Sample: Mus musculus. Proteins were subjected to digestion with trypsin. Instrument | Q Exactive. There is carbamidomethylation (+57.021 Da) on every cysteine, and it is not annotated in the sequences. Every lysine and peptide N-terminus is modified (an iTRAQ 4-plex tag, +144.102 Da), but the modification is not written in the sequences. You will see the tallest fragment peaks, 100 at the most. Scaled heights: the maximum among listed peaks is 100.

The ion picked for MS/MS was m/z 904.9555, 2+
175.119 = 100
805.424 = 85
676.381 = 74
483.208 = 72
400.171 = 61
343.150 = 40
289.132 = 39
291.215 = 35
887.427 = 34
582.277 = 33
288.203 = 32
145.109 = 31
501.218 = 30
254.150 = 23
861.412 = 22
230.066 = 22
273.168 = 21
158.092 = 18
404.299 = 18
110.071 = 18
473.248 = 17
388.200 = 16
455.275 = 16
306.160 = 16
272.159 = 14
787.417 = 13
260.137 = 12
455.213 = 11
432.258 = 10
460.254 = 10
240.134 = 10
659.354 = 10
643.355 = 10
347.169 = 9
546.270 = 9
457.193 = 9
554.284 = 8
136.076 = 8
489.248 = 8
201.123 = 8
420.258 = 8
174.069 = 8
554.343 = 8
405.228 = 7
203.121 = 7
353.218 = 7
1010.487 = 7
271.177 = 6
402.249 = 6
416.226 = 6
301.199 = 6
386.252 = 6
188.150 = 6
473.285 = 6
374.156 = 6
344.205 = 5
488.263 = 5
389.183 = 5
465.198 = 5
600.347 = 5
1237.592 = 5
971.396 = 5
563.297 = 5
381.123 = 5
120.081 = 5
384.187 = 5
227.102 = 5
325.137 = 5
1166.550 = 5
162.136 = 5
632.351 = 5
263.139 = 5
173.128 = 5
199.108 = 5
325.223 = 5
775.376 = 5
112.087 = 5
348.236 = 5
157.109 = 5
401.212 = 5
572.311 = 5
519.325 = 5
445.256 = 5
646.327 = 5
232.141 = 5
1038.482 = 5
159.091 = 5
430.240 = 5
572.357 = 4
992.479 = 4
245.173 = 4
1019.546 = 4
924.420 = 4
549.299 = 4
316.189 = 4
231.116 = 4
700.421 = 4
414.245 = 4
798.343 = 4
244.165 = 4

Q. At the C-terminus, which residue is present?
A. R = arginine.

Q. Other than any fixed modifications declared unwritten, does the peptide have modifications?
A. Negative.

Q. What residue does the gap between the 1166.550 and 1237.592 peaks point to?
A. The gap amounts to 71.042; the matching residue is alanine (A) at residue mass 71.037.

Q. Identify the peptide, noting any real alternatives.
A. QAEVAIECSIYPER [99%]

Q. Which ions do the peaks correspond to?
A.
Imm-R-NH3 112.087
Imm-Y 136.076
intact tag 145.109
y1-H2O 157.109
y1-NH3 158.092
y1 175.119
a1 245.173
b1 273.168
b2 344.205
y3-NH3 384.187
y3 401.212
a3 445.256
b3 473.248
y4-H2O 546.270
b4 572.311
b5 643.355
y5-H2O 659.354
y7 924.420
y9 1166.550
y10 1237.592

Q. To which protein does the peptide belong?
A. Phosphatidylinositol 4-kinase type 2-alpha (Pi4k2a, Q2TBE6), residues 116 to 129.